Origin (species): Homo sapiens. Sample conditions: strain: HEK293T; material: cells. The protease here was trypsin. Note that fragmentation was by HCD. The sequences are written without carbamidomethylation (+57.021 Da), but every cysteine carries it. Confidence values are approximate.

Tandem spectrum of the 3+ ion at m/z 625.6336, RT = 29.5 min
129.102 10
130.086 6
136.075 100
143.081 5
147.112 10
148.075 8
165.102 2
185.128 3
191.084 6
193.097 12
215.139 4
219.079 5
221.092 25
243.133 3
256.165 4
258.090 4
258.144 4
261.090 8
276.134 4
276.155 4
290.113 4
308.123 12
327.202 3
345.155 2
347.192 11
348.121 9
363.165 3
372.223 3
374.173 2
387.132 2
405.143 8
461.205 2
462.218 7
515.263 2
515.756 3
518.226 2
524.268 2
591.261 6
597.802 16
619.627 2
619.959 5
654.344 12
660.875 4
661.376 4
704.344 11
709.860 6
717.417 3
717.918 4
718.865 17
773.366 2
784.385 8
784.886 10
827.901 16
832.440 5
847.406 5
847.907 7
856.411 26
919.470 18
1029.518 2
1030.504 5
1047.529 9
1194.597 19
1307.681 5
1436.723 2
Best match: YGSMEIFQSKLEDAEK (very strong)
PTMs: none | Formula: C82H127N19O29S | Share of listed intensity explained: 90% | Protein: CWF19-like protein 2 (CWF19L2, Q2TBE0) | Position in protein: 259-274 | Organism: Homo sapiens | Neutral mass: 1873.879 Da | Residues the ladder does not order: none
Assignments: 129.102: y1-H2O | 130.086: y1-NH3 | 136.075: Imm-Y | 147.112: y1 | 191.084: internal-SM-CO | 193.097: a2 | 215.139: internal-EI-CO | 219.079: internal-SM | 221.092: b2 | 243.133: internal-EI | 258.144: y2-H2O | 261.090: internal-ME | 276.134: internal-FQ | 276.155: y2 | 290.113: b3-H2O | 308.123: b3 | 345.155: internal-FQS-H2O | 347.192: y3 | 348.121: internal-SME | 363.165: internal-FQS | 374.173: internal-MEI | 405.143: internal-GSME | 461.205: internal-SMEI | 462.218: y4 | 515.263: y9-H2O^2 | 515.756: y9-NH3^2 | 524.268: y9^2 | 591.261: y5 | 597.802: y10^2 | 619.627: p-H2O^3 | 619.959: p-NH3^3 | 654.344: y11^2 | 704.344: y6 | 709.860: y12-H2O^2 | 718.865: y12^2 | 784.385: y13^2 | 784.886: y13^2+i | 827.901: y14^2 | 832.440: y7 | 847.406: y15-H2O^2 | 847.907: y15-H2O^2+i | 856.411: y15^2 | 919.470: y8 | 1029.518: y9-H2O | 1030.504: y9-NH3 | 1047.529: y9 | 1194.597: y10 | 1307.681: y11 | 1436.723: y12